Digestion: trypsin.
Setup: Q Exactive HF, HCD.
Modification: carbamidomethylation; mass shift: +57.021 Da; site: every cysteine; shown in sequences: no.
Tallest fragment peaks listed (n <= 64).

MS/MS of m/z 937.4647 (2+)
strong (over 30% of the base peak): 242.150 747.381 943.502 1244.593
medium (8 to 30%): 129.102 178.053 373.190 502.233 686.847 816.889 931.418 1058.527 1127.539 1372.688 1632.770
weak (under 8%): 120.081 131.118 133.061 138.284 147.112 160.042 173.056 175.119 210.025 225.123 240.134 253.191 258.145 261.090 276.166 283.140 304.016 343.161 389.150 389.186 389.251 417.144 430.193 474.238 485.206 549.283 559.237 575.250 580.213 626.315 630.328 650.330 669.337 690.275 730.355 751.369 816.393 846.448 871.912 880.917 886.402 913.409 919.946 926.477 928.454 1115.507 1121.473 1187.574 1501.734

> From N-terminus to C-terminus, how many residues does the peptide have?
Residue count: 16.

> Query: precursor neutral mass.
Using (m/z − 1.00728) × 2, the mass is 1872.915 Da.

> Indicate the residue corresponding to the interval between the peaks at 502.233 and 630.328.
Subtraction gives 128.095, which matches the residue mass of lysine (K) (128.095).

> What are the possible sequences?
1. LQMEKGEDPVPTCLTR [99%]

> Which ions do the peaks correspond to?
175.119 y1, 276.166 y2, 389.251 y3, 549.283 y4, 650.330 y5, 747.381 y6, 846.448 y7, 943.502 y8, 1058.527 y9, 1187.574 y10, 1244.593 y11, 1372.688 y12, 686.847 y12++, 1501.734 y13, 751.369 y13++, 1632.770 y14, 816.889 y14++, 880.917 y15++, 242.150 b2, 373.190 b3, 502.233 b4, 630.328 b5, 816.393 b7, 931.418 b8, 1127.539 b10, 730.355 y6-NH3, 926.477 y8-NH3, 871.912 y15-H2O++, 225.123 b2-NH3, 485.206 b4-NH3, 669.337 b6-H2O, 913.409 b8-H2O, 474.238 a4, 928.454 prec-H2O++, 240.134 int(EK-H2O), 258.145 int(EK), 261.090 int(ME), 389.150 int(QME), 389.186 int(MEK), 430.193 int(KGED)

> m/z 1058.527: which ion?
m/z: 1058.527 | Ion: y9 | Description: the last 9 residues (DPVPTCLTR), charge 1+

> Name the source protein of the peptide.
NACHT, LRR and PYD domains-containing protein 2 (NLRP2, Q9NX02), residues 410 to 425 (other genes whose proteins hold it: 1).

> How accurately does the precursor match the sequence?
m/z (calc) = 937.4610; error = +4.0 ppm.

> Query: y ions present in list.
y1, y2, y3, y4, y5, y6, y7, y8, y9, y10, y11, y12, y13, y14 and y15.